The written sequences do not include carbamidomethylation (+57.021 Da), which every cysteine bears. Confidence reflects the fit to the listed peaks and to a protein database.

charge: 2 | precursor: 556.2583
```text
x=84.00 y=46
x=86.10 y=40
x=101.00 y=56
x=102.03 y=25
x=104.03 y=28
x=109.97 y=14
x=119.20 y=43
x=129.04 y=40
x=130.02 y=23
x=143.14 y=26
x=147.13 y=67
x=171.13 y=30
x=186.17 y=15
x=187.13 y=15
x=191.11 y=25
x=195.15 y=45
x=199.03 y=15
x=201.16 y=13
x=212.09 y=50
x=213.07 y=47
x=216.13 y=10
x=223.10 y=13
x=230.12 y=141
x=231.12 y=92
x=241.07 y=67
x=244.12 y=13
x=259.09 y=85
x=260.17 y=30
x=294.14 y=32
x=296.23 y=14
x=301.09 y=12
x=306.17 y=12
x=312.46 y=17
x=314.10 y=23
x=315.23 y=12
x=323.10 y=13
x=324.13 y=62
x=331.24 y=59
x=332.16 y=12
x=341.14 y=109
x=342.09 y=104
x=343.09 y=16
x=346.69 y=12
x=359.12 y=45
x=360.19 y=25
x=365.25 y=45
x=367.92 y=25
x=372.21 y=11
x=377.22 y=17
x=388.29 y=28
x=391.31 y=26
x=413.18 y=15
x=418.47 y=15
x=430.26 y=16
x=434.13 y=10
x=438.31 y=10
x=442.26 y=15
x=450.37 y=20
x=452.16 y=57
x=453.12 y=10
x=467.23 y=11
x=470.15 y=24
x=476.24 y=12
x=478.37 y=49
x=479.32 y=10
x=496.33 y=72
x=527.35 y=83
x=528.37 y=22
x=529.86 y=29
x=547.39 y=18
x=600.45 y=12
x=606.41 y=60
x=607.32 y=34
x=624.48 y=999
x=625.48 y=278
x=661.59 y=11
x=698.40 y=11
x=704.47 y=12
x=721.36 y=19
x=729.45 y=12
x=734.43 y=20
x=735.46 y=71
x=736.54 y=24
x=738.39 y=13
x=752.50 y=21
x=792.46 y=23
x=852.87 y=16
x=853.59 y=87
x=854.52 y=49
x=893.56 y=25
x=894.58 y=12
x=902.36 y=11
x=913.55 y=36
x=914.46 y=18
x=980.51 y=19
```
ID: MSTANTDPFK, 90%
Elemental formula: C47H74N12O17S | Calculated mass: 1110.5016 Da | Precursor mass error: +0.4 ppm | Explained intensity: 7% | Bonds covered: 5 of 9 | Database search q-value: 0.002 | Source protein: Gamma-tubulin complex component 2 (TUBGCP2, Q9BSJ2) | Protein positions: 561-570 | Measured neutral mass: 1110.502 Da
Peaks accounted for: y(1)-H2O (129.04), y(1) (147.13), a(2) (191.11), y(2) (294.14), b(6) (606.41), y(7) (792.46), y(8) (893.56), y(8) 13C (894.58)

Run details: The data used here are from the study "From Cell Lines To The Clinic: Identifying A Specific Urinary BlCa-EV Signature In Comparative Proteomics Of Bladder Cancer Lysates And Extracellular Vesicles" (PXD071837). Material from Homo sapiens was analysed. The enzyme used for digestion was trypsin. Peptides were fragmented with HCD and the spectra were recorded on Orbitrap Eclipse. Fragment tolerance: 0.5 m/z.